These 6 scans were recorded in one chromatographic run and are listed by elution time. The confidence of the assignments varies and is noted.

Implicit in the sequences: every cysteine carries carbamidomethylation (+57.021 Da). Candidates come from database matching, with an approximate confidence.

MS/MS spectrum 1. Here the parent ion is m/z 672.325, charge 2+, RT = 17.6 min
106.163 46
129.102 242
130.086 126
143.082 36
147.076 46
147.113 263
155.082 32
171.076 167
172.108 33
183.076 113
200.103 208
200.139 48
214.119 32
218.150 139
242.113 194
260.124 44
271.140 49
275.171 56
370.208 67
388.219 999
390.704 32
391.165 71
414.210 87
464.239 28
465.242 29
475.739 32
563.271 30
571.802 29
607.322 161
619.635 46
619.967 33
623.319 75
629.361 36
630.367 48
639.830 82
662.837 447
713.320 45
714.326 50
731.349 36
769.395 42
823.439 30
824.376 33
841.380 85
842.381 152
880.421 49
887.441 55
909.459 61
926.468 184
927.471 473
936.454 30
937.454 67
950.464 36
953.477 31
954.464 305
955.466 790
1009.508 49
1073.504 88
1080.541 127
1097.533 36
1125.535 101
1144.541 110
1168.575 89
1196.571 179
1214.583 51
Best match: AQAGEGVRPSPM[+15.9949]Q (confidence 0.70); or AQAGEGVRPSP[+15.9949]MQ (confidence 0.05)
Assignments, taking the likeliest candidate: 147.08 = y1, 172.11 = a2, 183.08 = b2-17, 200.10 = b2, 271.14 = b3, 391.17 = y3, 714.33 = y6-17, 731.35 = y6, 769.40 = b8, 823.44 = y8-64, 887.44 = y8, 936.45 = b10-17, 953.48 = b10, 1009.51 = y10-64, 1073.50 = y10, 1080.54 = y11-64, 1144.54 = y11

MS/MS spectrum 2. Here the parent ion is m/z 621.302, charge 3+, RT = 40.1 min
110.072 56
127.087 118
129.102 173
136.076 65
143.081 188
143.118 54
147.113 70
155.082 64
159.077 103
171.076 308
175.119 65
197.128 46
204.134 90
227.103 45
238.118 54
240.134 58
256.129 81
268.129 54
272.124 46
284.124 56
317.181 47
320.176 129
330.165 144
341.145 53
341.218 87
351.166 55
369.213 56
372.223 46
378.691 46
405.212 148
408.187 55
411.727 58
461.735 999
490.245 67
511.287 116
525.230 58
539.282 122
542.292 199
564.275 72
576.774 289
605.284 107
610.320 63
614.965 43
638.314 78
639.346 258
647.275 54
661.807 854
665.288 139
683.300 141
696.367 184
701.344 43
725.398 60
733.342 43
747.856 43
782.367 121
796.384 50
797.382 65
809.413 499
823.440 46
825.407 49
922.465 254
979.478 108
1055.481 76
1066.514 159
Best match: TGPP[+15.9949]GP[+15.9949]SGISGP[+15.9949]P[+15.9949]GPP[+15.9949]GPAGK (confidence 0.70)
Assignments: 127.09 = GP-28 internal, 129.10 = y1-18, 143.08 = P[+15.9949]G-28 internal, 147.11 = y1, 155.08 = GP internal, 159.08 = b2, 171.08 = P[+15.9949]G internal, 204.13 = y2, 227.10 = P[+15.9949]P[+15.9949] internal, 238.12 = b3-18, 256.13 = b3, 268.13 = GPP[+15.9949] internal, 284.12 = P[+15.9949]GP[+15.9949] internal, 320.18 = y7^2, 341.15 = GP[+15.9949]P[+15.9949]G internal, 351.17 = b4-18, 372.22 = y4, 405.21 = y9^2, 408.19 = b5-18, 461.74 = y10^2, 490.25 = y11^2, 525.23 = PP[+15.9949]GP[+15.9949]SG internal, 542.29 = y6, 639.35 = y7, 665.29 = b8-18, 683.30 = b8, 696.37 = y8, 796.38 = b9, 809.41 = y9, 922.47 = y10, 979.48 = y11, 1066.51 = y12

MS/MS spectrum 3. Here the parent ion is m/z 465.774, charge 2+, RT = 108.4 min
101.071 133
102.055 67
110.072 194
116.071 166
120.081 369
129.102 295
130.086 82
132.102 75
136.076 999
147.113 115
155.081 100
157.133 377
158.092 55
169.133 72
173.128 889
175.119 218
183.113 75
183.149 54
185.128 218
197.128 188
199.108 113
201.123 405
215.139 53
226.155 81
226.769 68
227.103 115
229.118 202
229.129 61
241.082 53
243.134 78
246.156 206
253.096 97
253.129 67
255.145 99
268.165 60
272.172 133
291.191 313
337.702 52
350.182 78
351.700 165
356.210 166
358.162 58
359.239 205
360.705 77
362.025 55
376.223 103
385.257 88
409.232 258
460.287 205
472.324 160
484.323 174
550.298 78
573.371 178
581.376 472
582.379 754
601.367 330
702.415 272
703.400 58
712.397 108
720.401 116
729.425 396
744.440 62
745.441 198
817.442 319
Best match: SLQELLAR isolated at M+1 (confidence 0.90)
Assignments: 101.07 = imm Q, 102.06 = imm E, 158.09 = y1-17, 173.13 = a2, 175.12 = y1, 183.11 = b2-18, 201.12 = b2, 229.13 = y2-17, 246.16 = y2, 356.21 = y6-18^2, 359.24 = y3, 472.32 = y4, 601.37 = y5, 712.40 = y6-17, 729.43 = y6

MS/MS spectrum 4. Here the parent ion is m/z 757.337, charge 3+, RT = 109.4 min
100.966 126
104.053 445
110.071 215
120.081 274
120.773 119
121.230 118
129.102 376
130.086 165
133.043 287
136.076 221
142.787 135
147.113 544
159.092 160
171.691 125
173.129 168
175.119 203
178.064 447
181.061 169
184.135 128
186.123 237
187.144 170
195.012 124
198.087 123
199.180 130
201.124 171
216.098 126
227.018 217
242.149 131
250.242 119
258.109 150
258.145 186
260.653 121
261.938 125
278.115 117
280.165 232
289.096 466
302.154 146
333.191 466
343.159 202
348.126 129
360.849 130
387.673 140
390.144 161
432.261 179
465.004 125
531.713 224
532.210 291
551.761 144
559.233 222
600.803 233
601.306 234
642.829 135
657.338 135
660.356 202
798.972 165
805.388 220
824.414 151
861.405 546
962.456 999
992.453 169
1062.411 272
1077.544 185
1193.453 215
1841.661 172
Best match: CQTQDKDADMLTGDEQVWK isolated at M+2 (confidence 0.99)
Assignments: 104.05 = imm M, 129.10 = y1-18, 130.09 = y1-17, 133.04 = a1, 147.11 = y1, 159.09 = imm W, 289.10 = b2, 333.19 = y2, 390.14 = b3, 432.26 = y3, 531.71 = b9^2, 532.21 = b9^2 13C, 861.41 = y7, 962.46 = y8, 1062.41 = b9, 1193.45 = b10

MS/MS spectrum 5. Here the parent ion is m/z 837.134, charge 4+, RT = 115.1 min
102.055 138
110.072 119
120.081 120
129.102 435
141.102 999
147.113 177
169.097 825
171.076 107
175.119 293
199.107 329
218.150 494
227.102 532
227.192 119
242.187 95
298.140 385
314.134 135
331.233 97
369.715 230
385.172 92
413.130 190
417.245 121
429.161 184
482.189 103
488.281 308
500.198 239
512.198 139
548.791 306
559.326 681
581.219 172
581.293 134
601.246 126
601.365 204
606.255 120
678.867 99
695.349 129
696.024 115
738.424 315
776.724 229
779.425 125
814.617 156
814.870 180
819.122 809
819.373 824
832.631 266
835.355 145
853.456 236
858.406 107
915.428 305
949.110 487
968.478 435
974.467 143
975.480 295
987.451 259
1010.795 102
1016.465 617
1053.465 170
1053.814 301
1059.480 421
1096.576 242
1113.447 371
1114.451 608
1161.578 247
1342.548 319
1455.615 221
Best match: APESDTGDEDQDQERDTVFLKDN[+0.9840]HLAIER isolated at M+1 (confidence 0.90)
Assignments: 102.06 = imm E, 110.07 = imm H, 120.08 = imm F, 141.10 = a2, 169.10 = b2, 175.12 = y1, 199.11 = PE-28 internal, 227.10 = PE internal, 242.19 = LK internal, 298.14 = b3, 314.13 = PES internal, 369.72 = y6^2, 385.17 = b4, 417.25 = y3, 429.16 = PESD internal, 482.19 = b5-18, 488.28 = y4, 500.20 = b5, 548.79 = y9^2, 601.25 = b6, 601.37 = y5, 678.87 = y11^2, 738.42 = y6, 776.72 = y19^3, 819.12 = y28^4, 819.37 = y28^4 13C, 832.63 = precursor-17^4, 853.46 = y7, 915.43 = y23^3, 949.11 = y24^3, 968.48 = y8, 987.45 = y25^3, 1016.47 = y26^3, 1059.48 = y27^3, 1096.58 = y9

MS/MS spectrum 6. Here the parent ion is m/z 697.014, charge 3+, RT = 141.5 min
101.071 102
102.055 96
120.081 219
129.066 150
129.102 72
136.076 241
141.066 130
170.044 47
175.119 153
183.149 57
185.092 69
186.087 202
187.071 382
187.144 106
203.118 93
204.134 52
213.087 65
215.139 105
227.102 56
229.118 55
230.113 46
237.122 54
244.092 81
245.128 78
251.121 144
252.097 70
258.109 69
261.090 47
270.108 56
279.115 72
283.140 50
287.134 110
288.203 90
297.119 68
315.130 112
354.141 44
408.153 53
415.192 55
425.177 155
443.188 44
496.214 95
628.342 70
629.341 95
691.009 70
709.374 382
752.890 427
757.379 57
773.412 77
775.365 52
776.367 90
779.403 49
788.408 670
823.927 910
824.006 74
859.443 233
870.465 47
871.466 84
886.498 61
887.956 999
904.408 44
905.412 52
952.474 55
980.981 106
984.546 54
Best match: GAGEGAAASPELSALEEAFRR (confidence 0.90)
Assignments: 101.07 = a2, 102.06 = imm E, 120.08 = imm F, 129.07 = b2, 175.12 = y1, 185.09 = SP internal, 186.09 = b3, 187.07 = GE internal, 227.10 = PE internal, 230.11 = AAS internal, 244.09 = GEG internal, 258.11 = AGE internal, 287.13 = a4, 297.12 = b4-18, 315.13 = b4, 354.14 = b5-18, 415.19 = a6, 425.18 = b6-18, 443.19 = b6, 496.21 = b7-18, 691.01 = precursor-18^3, 709.37 = y12^2, 752.89 = y13^2, 779.40 = y14-18^2, 788.41 = y14^2, 823.93 = y15^2, 859.44 = y16^2, 887.96 = y17^2, 952.47 = y18^2, 980.98 = y19^2

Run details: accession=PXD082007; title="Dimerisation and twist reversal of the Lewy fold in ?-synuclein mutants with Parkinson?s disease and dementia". The sample derives from Homo sapiens. The sample: material: brain; extract: sarkosyl-insoluble fraction; clinical group: Parkinson's disease; method: label-free LC-MS/MS, Q Exactive Plus. Proteolytic enzyme: trypsin. Fragmentation type: HCD.